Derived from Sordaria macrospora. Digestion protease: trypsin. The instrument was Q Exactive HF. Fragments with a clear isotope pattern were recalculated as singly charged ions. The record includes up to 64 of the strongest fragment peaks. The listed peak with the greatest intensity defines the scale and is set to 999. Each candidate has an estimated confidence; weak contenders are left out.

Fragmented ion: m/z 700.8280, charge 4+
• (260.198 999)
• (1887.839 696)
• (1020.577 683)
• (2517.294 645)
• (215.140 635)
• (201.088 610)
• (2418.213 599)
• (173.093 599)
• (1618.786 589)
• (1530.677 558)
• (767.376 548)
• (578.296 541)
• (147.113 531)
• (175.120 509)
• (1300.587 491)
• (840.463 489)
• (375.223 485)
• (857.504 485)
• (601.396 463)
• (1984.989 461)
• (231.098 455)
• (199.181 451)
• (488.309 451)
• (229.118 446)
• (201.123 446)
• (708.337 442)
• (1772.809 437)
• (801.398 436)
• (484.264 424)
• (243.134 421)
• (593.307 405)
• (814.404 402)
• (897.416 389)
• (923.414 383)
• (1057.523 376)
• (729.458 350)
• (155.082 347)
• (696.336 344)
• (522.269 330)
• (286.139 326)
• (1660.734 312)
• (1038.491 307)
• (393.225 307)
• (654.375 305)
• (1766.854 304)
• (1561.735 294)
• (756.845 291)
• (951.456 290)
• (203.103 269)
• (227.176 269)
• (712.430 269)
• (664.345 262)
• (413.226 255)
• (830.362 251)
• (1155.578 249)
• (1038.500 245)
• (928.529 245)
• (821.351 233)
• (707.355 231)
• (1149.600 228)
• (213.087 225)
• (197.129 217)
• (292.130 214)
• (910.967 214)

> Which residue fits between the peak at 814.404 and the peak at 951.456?
The step is 137.052; histidine (H) has residue mass 137.059 and matches it.

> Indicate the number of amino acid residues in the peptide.
The peptide is 24 residues long.

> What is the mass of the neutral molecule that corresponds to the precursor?
(m/z − 1.00728) × 4 = 2799.283 Da.

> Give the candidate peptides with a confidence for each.
ELIDSQNLDLEETFDSHC[Carbamidomethyl]GIAHTR
Probability: 0.99

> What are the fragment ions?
[(175.12, "y1"), (215.14, "a2"), (243.13, "b2"), (413.23, "y3"), (484.26, "y4"), (654.38, "y6"), (756.85, "y13-H2O²⁺"), (814.40, "y7"), (821.35, "y14-H2O²⁺"), (830.36, "y14²⁺"), (951.46, "y8"), (1038.49, "y9"), (1300.59, "y11"), (1530.68, "y13"), (1772.81, "y15"), (1887.84, "y16")]